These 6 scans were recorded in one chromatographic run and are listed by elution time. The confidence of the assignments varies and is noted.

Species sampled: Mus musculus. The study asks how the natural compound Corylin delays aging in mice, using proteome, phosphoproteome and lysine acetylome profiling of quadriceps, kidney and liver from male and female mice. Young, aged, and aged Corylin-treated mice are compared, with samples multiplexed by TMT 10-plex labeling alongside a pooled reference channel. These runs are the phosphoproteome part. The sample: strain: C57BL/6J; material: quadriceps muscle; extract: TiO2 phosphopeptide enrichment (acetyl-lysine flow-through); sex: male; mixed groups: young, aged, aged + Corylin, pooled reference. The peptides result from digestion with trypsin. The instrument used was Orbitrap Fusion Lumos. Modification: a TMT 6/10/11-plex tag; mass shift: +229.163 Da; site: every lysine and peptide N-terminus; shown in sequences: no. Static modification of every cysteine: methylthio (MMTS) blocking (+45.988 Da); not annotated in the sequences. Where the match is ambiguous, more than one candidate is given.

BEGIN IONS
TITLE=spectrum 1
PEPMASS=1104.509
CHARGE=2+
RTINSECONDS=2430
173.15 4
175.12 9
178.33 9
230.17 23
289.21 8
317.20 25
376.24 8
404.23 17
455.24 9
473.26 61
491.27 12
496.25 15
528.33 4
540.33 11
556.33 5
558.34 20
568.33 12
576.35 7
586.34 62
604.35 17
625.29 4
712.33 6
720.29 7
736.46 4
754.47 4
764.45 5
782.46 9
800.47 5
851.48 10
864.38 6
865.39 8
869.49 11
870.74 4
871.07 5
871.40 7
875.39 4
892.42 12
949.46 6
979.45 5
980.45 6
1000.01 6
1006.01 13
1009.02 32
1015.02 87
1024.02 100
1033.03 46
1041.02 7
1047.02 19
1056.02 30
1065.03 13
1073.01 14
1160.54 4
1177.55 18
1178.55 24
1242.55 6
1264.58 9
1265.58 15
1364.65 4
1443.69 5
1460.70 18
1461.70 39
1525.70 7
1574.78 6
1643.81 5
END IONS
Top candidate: SSSLPVS[Phospho]PTSPM[Oxidation]SQYASR via the M+1 peak 0.55; else SSSLPVSPT[Phospho]SPM[Oxidation]SQ[Deamidated]YASR 0.25
Fragment annotation (first sequence):
y1 175.12
y4 496.25
b1 317.20
b2 404.23
b3 491.27
b4 604.35
b6 800.47
b3-H2O 473.26
b4-H2O 586.34
b6-H2O 782.46
b7-H3PO4 869.49
b7-H2O 949.46
a1 289.21
a2 376.24
a4 576.35
intact tag 230.17

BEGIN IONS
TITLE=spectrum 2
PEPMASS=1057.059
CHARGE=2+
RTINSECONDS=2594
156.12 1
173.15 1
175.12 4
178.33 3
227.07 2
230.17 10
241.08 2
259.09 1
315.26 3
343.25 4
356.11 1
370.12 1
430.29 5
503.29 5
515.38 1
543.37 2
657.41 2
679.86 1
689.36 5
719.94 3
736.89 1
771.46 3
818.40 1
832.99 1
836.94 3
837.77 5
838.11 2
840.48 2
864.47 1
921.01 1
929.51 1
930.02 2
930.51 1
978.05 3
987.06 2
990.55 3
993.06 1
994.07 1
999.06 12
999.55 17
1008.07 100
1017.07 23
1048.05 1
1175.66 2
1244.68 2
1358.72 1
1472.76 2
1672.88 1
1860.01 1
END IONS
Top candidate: LSINNS[Phospho]KQ[Deamidated]GESQLR 0.90
Theoretical neutral mass: 2112.0982 Da
Fragment annotation:
y1 175.12
y4 503.29
y6 689.36
y7 818.40
y8 1175.66
b1 343.25
b2 430.29
b3 543.37
b4 657.41
b5 771.46
y9-H3PO4 1244.68
y10-H3PO4 1358.72
y10-H3PO4 2+ 679.86
y11-H3PO4 1472.76
y11-H3PO4 2+ 736.89
y13-H3PO4 1672.88
y13-H3PO4 2+ 836.94
b6-H3PO4 840.48
b12-H3PO4 2+ 864.47
b13-H3PO4 2+ 921.01
a1 315.26
a3 515.38
parent-H3PO4 2+ 1008.07
parent-H2O 2+ 1048.05
intact tag 230.17

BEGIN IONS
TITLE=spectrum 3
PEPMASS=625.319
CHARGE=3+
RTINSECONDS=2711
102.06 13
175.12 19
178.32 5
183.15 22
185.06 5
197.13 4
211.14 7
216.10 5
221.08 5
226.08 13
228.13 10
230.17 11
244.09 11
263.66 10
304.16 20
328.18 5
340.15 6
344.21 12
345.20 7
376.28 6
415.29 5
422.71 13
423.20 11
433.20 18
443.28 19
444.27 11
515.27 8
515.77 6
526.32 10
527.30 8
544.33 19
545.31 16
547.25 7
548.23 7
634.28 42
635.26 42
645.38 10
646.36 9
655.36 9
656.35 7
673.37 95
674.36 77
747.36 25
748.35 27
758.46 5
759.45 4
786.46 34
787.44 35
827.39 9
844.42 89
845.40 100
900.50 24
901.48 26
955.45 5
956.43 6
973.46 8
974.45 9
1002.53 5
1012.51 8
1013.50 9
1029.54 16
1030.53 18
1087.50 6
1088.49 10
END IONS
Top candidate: NVTELN[Deamidated]EPLSNEER 0.45; else NVTELNEPLSNEER via the M+1 peak 0.45
Fragment annotation (first sequence):
y1 175.12
y2 304.16
y3 433.20
y4 547.25
y5 634.28
y6 747.36
y7 844.42
y7 2+ 422.71
y8 973.46
y9 1088.49
b1 344.21
b2 443.28
b3 544.33
b4 673.37
b5 786.46
b6 901.48
b7 1030.53
y7-NH3 827.39
y8-H2O 955.45
y8-NH3 956.43
b3-H2O 526.32
b3-NH3 527.30
b4-H2O 655.36
b4-NH3 656.35
b7-H2O 1012.51
b7-NH3 1013.50
a2 415.29
a4 645.38
a5 758.46
a7 1002.53
int(PL-CO) 183.15
int(PL) 211.14
int(NE-CO) 216.10
int(NE-H2O) 226.08
int(NE) 244.09
E immonium 102.06
intact tag 230.17

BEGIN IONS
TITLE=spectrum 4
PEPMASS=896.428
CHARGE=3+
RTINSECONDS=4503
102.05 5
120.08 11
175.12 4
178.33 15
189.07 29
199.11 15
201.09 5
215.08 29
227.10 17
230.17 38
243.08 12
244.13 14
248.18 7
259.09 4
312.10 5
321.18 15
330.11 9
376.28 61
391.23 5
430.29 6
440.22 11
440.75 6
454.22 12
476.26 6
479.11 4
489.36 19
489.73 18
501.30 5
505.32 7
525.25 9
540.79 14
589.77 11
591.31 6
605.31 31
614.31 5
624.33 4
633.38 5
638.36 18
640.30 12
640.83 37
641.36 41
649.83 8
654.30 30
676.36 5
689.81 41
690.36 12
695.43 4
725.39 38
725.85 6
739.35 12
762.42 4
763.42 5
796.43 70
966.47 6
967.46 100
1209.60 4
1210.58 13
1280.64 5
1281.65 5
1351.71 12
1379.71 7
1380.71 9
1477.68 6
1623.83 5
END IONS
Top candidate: DRAS[Phospho]PAAAEEAVPEWASCLK via the M+2 peak 0.99
Theoretical neutral mass: 2684.2745 Da
Fragment annotation:
y1 376.28
y2 489.36
y3 638.36
y4 725.39
y5 796.43
b2 501.30
b6 2+ 454.22
b7 2+ 489.73
b8 2+ 525.25
b9 2+ 589.77
b10 2+ 654.30
b11 2+ 689.81
b12 1477.68
b4-H3PO4 641.36
b4-H3PO4 2+ 321.18
b7-H3PO4 2+ 440.75
b8-H3PO4 2+ 476.26
b9-H3PO4 2+ 540.79
b10-H3PO4 1209.60
b10-H3PO4 2+ 605.31
b11-H3PO4 1280.64
b11-H3PO4 2+ 640.83
b12-H3PO4 1379.71
b12-H3PO4 2+ 690.36
int(PE-CO) 199.11
int(AE) 201.09
int(PE) 227.10
int(EE) 259.09
int(PAAAE) 440.22
E immonium 102.05
intact tag 230.17
b11-H3PO4 isotope 1281.65
b12-H3PO4 isotope 1380.71

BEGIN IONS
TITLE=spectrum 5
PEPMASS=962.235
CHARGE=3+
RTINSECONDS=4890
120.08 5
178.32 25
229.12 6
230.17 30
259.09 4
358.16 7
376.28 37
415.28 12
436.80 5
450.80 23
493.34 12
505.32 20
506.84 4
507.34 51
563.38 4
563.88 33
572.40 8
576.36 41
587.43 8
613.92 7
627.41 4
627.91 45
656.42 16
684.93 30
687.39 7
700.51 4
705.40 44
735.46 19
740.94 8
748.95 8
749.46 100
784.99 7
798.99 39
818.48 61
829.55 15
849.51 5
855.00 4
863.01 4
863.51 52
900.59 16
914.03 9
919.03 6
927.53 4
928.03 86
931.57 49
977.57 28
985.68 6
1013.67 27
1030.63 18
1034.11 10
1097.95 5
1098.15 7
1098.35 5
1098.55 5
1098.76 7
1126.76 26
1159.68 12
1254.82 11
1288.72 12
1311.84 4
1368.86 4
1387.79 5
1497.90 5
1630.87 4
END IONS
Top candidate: KLEALLQGGEVEEVILQ[Deamidated]AEK 0.99
Theoretical neutral mass: 2883.6777 Da
Fragment annotation:
y1 376.28
y2 505.32
y3 576.36
y4 705.40
y5 818.48
y6 931.57
y7 1030.63
y8 1159.68
y9 1288.72
y10 1387.79
y13 1630.87
b1 587.43
b2 700.51
b3 829.55
b3 2+ 415.28
b4 900.59
b4 2+ 450.80
b5 1013.67
b5 2+ 507.34
b6 1126.76
b6 2+ 563.88
b7 1254.82
b7 2+ 627.91
b8 1311.84
b8 2+ 656.42
b9 1368.86
b9 2+ 684.93
b10 1497.90
b10 2+ 749.46
b11 2+ 798.99
b12 2+ 863.51
b13 2+ 928.03
b14 2+ 977.57
b15 2+ 1034.11
y4-H2O 687.39
b10-NH3 2+ 740.94
b12-NH3 2+ 855.00
b13-H2O 2+ 919.03
a5 985.68
a6 1098.76
int(EV) 229.12
int(EE) 259.09
int(EVE) 358.16
intact tag 230.17

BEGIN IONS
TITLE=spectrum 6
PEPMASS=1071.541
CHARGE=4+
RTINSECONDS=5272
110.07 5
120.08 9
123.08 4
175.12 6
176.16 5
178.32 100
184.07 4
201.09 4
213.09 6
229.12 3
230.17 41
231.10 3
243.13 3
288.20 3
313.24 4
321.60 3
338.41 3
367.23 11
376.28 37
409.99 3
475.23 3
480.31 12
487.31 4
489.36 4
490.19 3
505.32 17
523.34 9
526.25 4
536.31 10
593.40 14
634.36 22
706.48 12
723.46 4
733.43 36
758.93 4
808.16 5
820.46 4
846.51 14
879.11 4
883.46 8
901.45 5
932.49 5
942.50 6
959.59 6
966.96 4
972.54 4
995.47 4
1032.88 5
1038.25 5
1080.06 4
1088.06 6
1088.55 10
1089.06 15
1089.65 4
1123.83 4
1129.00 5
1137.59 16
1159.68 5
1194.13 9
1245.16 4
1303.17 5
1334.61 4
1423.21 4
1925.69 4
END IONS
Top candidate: HILIYSDVAQEDGGRYQVITN[Deamidated]GGQCEAELIVEEK via the M+1 peak 0.80
Fragment annotation:
y1 376.28
y2 505.32
y3 634.36
y4 733.43
y5 846.51
y6 959.59
y8 1159.68
b1 367.23
b2 480.31
b3 593.40
b4 706.48
b7 2+ 536.31
b15 2+ 942.50
b17 2+ 1088.06
b18 2+ 1137.59
b19 2+ 1194.13
b24 2+ 1423.21
y2-H2O 487.31
int(EA) 201.09
int(VE) 229.12
int(EL) 243.13
H immonium 110.07
intact tag 230.17
b17 2+ isotope 1088.55
b17 2+ 2nd isotope 1089.06